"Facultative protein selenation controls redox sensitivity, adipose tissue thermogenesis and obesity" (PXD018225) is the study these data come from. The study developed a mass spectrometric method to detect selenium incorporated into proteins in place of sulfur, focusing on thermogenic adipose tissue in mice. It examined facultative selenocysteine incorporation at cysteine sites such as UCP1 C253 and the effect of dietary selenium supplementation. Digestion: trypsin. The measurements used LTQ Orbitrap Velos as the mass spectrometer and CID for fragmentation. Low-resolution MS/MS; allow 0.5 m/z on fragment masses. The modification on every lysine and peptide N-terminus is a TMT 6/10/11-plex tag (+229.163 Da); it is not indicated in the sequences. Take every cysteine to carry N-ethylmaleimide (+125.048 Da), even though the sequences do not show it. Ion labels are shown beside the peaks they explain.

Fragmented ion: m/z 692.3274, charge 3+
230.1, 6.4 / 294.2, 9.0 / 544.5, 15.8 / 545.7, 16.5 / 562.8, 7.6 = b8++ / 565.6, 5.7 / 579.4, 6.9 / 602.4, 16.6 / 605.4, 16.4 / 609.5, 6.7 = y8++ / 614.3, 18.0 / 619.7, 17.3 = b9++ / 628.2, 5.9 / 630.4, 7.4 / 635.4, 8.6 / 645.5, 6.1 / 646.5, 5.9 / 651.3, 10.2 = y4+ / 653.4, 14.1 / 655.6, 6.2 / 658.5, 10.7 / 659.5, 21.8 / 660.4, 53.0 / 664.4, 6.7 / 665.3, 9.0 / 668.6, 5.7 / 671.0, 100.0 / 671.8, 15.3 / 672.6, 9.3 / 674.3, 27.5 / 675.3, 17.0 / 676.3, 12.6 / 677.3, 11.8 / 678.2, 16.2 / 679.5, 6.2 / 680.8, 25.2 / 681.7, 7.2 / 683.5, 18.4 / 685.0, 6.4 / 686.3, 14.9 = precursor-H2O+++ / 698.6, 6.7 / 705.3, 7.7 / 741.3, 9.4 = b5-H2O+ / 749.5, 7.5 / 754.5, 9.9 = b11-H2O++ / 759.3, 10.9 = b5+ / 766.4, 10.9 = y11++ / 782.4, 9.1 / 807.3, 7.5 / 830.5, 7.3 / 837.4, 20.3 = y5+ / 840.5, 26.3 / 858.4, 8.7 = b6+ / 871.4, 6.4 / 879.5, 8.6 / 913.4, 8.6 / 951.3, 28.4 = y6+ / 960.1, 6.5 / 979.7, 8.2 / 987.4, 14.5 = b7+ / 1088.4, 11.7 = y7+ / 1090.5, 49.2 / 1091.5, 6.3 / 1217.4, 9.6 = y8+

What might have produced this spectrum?
ANENTVEHNWTFCR (confidence 99%)

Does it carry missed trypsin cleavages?
Count: 0.

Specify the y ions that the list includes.
y4, y5, y6, y7, y8 and y11.

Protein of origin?
BTB/POZ domain-containing protein KCTD6 (Kctd6, Q8BNL5), residues 217 to 230.

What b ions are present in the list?
b5, b6, b7, b8 and b9.